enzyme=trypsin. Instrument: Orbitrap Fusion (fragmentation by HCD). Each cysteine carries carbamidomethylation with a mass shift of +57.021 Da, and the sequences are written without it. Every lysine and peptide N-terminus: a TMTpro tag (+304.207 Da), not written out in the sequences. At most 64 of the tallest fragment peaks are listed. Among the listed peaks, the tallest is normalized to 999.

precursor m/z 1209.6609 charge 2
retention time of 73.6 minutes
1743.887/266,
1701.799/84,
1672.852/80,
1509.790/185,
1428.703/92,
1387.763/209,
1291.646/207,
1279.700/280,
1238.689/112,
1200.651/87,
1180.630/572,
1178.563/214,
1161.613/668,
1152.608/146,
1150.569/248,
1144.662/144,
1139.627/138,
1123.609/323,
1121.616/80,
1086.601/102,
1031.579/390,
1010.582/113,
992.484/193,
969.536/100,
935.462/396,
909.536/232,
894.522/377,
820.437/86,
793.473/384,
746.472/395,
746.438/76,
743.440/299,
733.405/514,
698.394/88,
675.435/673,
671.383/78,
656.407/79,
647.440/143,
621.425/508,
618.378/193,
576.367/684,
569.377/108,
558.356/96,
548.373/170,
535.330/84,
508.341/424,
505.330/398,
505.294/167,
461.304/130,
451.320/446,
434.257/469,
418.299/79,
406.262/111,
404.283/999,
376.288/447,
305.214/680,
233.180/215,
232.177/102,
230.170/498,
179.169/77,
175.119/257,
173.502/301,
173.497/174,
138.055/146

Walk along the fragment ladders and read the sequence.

At charge 2+, a precursor m/z of 1209.6609 gives a neutral mass of 2417.307 Da.

y ladder as read from the C-terminus, with water plus a proton (19.018) as the base:
y1 175.119: +156.101 = R
y ion 569.377: +394.258 = residues left unassigned
y ion 656.407: +87.030 = S
y ion 743.440: +87.033 = S
y ion 969.536: +226.096 = a gap (could be E + P, in either order)
y ion 1123.609: +154.073 = a gap (could be G + P, in either order)
y ion 1180.630: +57.021 = G
y ion 1279.700: +99.070 = V
y ion 1509.790: +230.090 = a gap (could be E + T, or M + V, in either order)
y ion 1672.852: +163.062 = Y
y ion 1743.887: +71.035 = A
MH+ minus the last y ion: 674.43 = residues left unassigned

Reading the b ions from the N-terminus, with a proton (1.007) as the start:
b1 404.283: +403.276 = V with the terminal +304.21
b2 505.330: +101.047 = T
b3 576.367: +71.037 = A
b4 675.435: +99.068 = V
b5 746.472: +71.037 = A
b6 909.536: +163.064 = Y
b7 1010.582: +101.046 = T
b8 1139.627: +129.045 = E
b9 1238.689: +99.062 = V

From these steps alone: VTAVAYTEVG[154.073 Da][226.096 Da]SS[394.258 Da]R.

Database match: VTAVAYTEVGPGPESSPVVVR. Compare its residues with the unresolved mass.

154.073 Da is PG, whose residues add up to 154.074.
226.096 Da is PE, whose residues add up to 226.095.
394.258 Da is PVVV, whose residues add up to 394.258.
Its calculated mass is 2417.313 Da, and the precursor gives 2417.307.

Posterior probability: 99%
Annotation:
175.119 y1
305.214 tag ion
376.288 a1
404.283 b1
505.330 b2
548.373 a3
558.356 b3-H2O
569.377 y5
576.367 b3
647.440 a4
656.407 y6
675.435 b4
743.440 y7
746.472 b5
909.536 b6
969.536 y9
1010.582 b7
1121.616 b8-H2O
1123.609 y11
1139.627 b8
1180.630 y12
1200.651 prec-H2O 2+
1238.689 b9
1279.700 y13
1509.790 y15
1672.852 y16
1743.887 y17